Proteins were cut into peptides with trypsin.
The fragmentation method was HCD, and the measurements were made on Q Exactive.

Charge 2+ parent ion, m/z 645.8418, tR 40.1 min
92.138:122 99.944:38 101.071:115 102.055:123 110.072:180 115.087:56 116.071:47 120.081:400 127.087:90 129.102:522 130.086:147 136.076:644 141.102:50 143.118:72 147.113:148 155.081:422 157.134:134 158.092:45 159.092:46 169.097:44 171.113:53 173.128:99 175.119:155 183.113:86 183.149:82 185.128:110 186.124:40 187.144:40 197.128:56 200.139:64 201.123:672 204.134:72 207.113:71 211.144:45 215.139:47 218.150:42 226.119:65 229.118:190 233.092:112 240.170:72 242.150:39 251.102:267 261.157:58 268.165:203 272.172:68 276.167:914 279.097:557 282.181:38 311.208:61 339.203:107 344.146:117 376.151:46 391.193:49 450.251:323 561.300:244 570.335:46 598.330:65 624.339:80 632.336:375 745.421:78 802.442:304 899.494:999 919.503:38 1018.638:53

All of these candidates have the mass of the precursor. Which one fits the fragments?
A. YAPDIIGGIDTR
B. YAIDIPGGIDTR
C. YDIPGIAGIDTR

C - YDIPGIAGIDTR. Matches among the b and y ions: 4 for A, 4 for B and 10 for C.

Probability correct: 0.99
Marked peaks:
899.49: y9
276.17: y2
201.12: internal-DI-28
136.08: imm(Y)
279.10: b2
155.08: internal-PG
632.34: y6
450.25: y9(2+)
802.44: y8
251.10: a2
561.30: y5
268.17: internal-IPG
229.12: internal-DI
175.12: y1
157.13: internal-IA-28
185.13: internal-IA
339.20: internal-PGIA
127.09: internal-PG-28
183.15: internal-IP-28
745.42: y7
143.12: internal-GI-28
171.11: internal-GI
391.19: y3
158.09: y1-17
211.14: internal-IP
242.15: internal-GIA